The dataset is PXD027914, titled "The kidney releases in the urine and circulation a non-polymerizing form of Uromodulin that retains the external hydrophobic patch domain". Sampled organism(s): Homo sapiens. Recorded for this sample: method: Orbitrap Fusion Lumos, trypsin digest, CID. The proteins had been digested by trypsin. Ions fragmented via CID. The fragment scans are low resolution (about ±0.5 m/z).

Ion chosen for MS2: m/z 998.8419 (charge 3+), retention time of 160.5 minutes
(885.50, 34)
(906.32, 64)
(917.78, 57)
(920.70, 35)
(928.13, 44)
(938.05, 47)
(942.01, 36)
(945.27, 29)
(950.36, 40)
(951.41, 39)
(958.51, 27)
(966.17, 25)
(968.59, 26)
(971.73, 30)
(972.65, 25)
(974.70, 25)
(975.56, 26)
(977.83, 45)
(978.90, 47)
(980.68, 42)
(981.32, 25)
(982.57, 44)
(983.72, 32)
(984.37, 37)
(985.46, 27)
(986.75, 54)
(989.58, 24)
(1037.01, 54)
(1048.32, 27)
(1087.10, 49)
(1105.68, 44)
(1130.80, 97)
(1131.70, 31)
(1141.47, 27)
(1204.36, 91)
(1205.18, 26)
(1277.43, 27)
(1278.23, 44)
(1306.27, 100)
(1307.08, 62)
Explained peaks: y8 at 885.50, y10 +GY at 1105.68, y19++ at 1037.01, y23++ at 1278.23, b18++ at 945.27
Likeliest peptide: LGVLGFFSTGDKHATGN[Deamidated]WGYLDQVAALR
Conf.: low
Observed mass: 2993.504 Da